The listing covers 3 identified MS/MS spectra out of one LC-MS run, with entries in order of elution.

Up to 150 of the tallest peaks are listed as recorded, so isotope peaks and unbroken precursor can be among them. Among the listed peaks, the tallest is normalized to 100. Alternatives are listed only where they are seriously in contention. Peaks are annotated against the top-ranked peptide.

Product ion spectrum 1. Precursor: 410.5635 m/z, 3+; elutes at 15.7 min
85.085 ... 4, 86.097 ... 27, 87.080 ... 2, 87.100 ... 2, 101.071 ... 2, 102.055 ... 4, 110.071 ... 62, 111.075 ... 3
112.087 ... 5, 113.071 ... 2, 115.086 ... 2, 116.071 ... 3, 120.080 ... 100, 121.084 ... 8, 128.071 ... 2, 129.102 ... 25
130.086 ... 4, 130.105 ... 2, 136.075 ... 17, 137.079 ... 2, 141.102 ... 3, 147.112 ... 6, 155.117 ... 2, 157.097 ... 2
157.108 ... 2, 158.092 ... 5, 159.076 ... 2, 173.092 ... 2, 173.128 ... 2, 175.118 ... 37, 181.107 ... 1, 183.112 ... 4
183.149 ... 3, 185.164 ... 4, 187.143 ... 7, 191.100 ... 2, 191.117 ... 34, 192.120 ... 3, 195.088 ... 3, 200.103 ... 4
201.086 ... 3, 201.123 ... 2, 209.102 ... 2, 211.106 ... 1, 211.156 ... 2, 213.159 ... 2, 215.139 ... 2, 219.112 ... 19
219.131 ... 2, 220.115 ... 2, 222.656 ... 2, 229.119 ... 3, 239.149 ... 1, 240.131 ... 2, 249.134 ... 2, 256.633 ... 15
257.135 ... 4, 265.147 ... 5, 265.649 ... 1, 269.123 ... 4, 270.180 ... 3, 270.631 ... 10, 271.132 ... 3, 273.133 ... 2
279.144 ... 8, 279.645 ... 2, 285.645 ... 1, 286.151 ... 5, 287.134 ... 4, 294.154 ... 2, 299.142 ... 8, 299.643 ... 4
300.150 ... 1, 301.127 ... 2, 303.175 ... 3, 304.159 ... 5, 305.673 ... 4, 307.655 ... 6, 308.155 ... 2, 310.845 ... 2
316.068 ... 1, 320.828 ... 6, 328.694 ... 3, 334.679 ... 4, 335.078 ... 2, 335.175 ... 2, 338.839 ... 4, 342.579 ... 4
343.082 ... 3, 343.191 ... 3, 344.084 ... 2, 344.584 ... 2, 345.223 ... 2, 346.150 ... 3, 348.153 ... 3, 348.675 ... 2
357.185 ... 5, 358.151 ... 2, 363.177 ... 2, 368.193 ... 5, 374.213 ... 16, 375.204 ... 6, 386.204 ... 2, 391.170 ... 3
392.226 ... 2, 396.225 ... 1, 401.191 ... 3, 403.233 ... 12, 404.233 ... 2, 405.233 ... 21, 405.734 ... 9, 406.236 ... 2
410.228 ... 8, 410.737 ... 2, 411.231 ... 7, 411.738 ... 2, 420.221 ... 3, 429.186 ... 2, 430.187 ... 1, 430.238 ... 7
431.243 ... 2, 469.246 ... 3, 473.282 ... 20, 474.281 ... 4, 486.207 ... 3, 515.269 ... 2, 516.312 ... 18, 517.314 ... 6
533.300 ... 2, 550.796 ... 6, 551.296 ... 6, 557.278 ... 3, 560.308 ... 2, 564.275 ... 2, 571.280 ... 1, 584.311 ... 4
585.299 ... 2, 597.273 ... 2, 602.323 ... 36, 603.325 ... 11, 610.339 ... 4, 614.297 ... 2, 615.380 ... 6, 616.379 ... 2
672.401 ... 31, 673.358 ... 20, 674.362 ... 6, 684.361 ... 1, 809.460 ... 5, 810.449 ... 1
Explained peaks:
86.097,immonium L/I
87.100,immonium L/I 13C
102.055,immonium E
110.071,immonium H
111.075,immonium H 13C
112.087,immonium R-17
120.080,b3-18^2
129.102,int(GV-28)
130.105,int(GV-28) 13C
136.075,immonium Y
137.079,immonium Y 13C
157.097,int(GV)
157.108,y1-18
158.092,y1-17
175.118,y1
183.112,b2-17
185.164,int(VI-28)
195.088,int(HG)
201.123,int(VE-28)
211.106,int(VE-18)
213.159,int(VI)
229.119,int(VE)
239.149,b3-18
240.131,b3-17
270.180,int(GVI)
270.631,b5-17^2
271.132,b5-17^2 13C
273.133,int(YH-28)
279.144,b5^2
279.645,b5^2 13C
286.151,y2-18
287.134,y2-17
294.154,int(HGV)
299.142,b6-17^2
299.643,b6-17^2 13C
301.127,int(YH)
304.159,y2
307.655,b6^2
308.155,b6^2 13C
348.675,b7-17^2
357.185,b7^2
358.151,int(GYH)
386.204,y3-17
392.226,a4
396.225,y7-18^2
403.233,y3
404.233,y3 13C
405.233,y7^2
405.734,y7^2 13C
406.236,y7^2 13C2
410.228,precursor^3
420.221,b4
429.186,int(AGYH)
515.269,y9^2
516.312,y4
517.314,y4 13C
550.796,y10^2
551.296,y10^2 13C
557.278,b5
597.273,b6-17
614.297,b6
615.380,y5
616.379,y5 13C
672.401,y6
809.460,y7
Top candidate: KAGYHGVIVER with an M+1 precursor (secure, 99%)

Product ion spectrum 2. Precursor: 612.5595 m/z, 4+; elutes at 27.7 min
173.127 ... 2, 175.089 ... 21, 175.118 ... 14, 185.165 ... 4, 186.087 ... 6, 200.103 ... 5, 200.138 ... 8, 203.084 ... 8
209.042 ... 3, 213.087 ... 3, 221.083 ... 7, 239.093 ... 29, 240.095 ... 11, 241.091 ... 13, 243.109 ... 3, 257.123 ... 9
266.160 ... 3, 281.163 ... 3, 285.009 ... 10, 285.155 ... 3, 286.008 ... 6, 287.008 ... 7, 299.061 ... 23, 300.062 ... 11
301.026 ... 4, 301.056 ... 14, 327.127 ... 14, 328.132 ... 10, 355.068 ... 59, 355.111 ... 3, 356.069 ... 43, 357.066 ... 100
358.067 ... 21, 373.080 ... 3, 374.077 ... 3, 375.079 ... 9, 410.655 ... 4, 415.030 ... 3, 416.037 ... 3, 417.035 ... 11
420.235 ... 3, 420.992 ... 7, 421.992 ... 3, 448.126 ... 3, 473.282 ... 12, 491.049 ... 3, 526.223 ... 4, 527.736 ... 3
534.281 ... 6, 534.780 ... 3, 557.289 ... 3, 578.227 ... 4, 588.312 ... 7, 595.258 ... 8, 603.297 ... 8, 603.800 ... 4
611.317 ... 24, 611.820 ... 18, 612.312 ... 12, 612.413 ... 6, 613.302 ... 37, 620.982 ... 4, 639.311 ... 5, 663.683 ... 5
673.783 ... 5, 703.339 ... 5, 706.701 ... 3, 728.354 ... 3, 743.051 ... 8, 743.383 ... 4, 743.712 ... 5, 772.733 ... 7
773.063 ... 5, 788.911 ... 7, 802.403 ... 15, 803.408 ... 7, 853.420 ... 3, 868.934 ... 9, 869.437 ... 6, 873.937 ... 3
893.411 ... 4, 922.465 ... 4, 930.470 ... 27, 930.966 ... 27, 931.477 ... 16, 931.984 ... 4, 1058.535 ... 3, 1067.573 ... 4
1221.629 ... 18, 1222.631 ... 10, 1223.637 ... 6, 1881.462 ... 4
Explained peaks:
175.089,a2
175.118,y1
203.084,b2
243.109,int(GGQ)
257.123,int(AQG)
420.235,int(PGHK)
473.282,y4
526.223,int(PGEGGQ)
534.281,y9^2
534.780,y9^2 13C
588.312,y5
612.312,precursor^4
703.339,y6
788.911,y15^2
802.403,y7
803.408,y7 13C
930.470,y18^2
930.966,y18^2 13C
1058.535,y21^2
1221.629,y11
1222.631,y11 13C
1223.637,y11 13C2
Top candidate: MAQGAKPGEGGQLPGHKVDDNIAR with an M+1 precursor (secure, 99%)

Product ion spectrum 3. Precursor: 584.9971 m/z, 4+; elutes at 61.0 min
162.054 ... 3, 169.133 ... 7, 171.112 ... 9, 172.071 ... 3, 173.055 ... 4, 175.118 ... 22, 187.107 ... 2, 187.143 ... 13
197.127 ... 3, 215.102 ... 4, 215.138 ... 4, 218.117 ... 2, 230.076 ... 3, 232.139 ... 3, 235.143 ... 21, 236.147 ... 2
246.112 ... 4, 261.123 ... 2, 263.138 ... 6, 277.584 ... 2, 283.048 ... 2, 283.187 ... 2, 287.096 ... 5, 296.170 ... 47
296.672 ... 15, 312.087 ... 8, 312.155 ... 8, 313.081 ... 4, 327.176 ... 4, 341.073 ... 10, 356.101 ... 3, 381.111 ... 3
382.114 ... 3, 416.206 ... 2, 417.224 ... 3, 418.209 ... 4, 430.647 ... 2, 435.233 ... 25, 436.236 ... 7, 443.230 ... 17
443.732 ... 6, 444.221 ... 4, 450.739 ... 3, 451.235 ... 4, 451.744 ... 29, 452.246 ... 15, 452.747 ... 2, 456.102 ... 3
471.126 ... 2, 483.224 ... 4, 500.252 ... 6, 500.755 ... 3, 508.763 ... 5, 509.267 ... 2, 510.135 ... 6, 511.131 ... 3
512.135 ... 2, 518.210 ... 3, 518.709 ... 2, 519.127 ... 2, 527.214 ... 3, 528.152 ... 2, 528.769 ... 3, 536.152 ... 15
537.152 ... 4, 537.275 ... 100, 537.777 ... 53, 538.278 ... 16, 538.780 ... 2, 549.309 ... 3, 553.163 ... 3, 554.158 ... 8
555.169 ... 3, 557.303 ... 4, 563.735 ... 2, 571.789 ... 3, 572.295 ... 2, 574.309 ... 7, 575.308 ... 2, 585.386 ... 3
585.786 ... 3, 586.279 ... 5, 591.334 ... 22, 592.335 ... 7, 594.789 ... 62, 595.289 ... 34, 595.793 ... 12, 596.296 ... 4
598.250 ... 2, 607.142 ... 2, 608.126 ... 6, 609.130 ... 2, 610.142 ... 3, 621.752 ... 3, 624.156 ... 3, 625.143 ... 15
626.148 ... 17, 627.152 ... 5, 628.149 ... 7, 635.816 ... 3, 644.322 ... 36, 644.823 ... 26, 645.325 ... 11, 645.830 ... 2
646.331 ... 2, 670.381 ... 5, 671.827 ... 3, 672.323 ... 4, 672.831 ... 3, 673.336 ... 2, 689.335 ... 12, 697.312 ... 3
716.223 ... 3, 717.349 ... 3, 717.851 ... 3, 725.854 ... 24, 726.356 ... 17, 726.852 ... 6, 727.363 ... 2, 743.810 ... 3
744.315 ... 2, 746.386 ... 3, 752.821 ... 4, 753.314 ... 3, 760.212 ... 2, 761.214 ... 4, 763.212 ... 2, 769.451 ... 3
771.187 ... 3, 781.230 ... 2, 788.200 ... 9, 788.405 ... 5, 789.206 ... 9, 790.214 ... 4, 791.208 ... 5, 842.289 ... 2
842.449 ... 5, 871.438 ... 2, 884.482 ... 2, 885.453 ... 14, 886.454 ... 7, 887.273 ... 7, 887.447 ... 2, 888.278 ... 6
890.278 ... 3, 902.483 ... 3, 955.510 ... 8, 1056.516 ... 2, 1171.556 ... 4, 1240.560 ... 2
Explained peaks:
169.133,int(PV-28)
171.112,b2
172.071,int(GN)
173.055,int(GD)
175.118,y1
187.107,int(VD-28)
197.127,int(PV)
215.102,int(VD)
235.143,int(YV-28)
236.147,int(YV-28) 13C
261.123,int(PY)
263.138,int(YV)
287.096,int(DGN)
296.170,y4^2
296.672,y4^2 13C
312.155,int(PVD)
417.224,y3-18
418.209,y3-17
435.233,y3
436.236,y3 13C
443.230,y7-17^2
443.732,y7-17^2 13C
451.744,y7^2
452.246,y7^2 13C
452.747,y7^2 13C2
500.252,y8-17^2
500.755,y8-17^2 13C
508.763,y8^2
509.267,y8^2 13C
537.275,y9^2
537.777,y9^2 13C
538.278,y9^2 13C2
538.780,y9^2 13C3
574.309,y4-17
575.308,y4-17 13C
591.334,y4
592.335,y4 13C
594.789,y10^2
595.289,y10^2 13C
595.793,y10^2 13C2
596.296,y10^2 13C3
625.143,b6
644.322,y11^2
644.823,y11^2 13C
645.325,y11^2 13C2
645.830,y11^2 13C3
689.335,y5-17
725.854,y12^2
726.356,y12^2 13C
726.852,y12^2 13C2
760.212,a7
788.200,b7
788.405,y6-17
789.206,b7 13C
790.214,b7 13C2
885.453,y7-17
886.454,y7-17 13C
887.273,b8
888.278,b8 13C
902.483,y7
1056.516,y9-17
Top candidate: GINDGDYVYVDGNPVDRPYR + an iron(III) ion in place of three protons (+52.911 Da) (site open) (probable, 90%)

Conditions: Organism(s): Nitrospira moscoviensis. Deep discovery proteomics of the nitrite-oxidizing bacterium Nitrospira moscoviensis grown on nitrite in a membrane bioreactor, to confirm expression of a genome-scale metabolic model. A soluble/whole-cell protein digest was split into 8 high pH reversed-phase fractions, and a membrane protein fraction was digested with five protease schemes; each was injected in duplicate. Sample details: run type: fraction series; strain: M-1; genome: NZ_CP011801.1; material: cells; medium: NOB mineral salts medium with nitrite; setting: membrane bioreactor, steady state; extract: soluble protein fraction, high pH reversed-phase fractionated; fraction: high pH fraction 3. Digestion protease: trypsin. Measured on Q Exactive.